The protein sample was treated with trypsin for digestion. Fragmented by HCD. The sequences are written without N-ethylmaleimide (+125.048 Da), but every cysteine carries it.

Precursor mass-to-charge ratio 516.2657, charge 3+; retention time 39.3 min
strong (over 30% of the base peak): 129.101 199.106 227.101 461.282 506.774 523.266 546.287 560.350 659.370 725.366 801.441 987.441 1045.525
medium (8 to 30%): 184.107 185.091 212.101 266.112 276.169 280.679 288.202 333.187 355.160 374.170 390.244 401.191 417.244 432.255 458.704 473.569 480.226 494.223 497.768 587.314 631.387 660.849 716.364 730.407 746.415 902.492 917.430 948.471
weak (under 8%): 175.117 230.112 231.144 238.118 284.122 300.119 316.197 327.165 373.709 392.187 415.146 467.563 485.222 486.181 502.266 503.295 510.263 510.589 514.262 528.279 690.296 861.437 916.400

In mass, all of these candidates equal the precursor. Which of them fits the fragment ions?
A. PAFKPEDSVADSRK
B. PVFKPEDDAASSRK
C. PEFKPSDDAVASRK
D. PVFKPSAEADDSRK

Which one? C, PEFKPSDDAVASRK.

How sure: 0.99
What each peak is: 390.244 y3 | 461.282 y4 | 231.144 y4(2+) | 560.350 y5 | 280.679 y5(2+) | 631.387 y6 | 316.197 y6(2+) | 746.415 y7 | 373.709 y7(2+) | 861.437 y8 | 948.471 y9 | 1045.525 y10 | 523.266 y10(2+) | 587.314 y11(2+) | 660.849 y12(2+) | 725.366 y13(2+) | 227.101 b2 | 374.170 b3 | 502.266 b4 | 401.191 b7(2+) | 916.400 b8 | 458.704 b8(2+) | 987.441 b9 | 494.223 b9(2+) | 129.101 y1-H2O | 514.262 y10-H2O(2+) | 716.364 y13-H2O(2+) | 392.187 b7-H2O(2+) | 485.222 b9-H2O(2+) | 199.106 a2 | 510.263 p-H2O(3+) | 510.589 p-NH3(3+) | 185.091 internal PS | 276.169 internal FK | 300.119 internal PSD | 415.146 internal PSDD | 486.181 internal PSDDA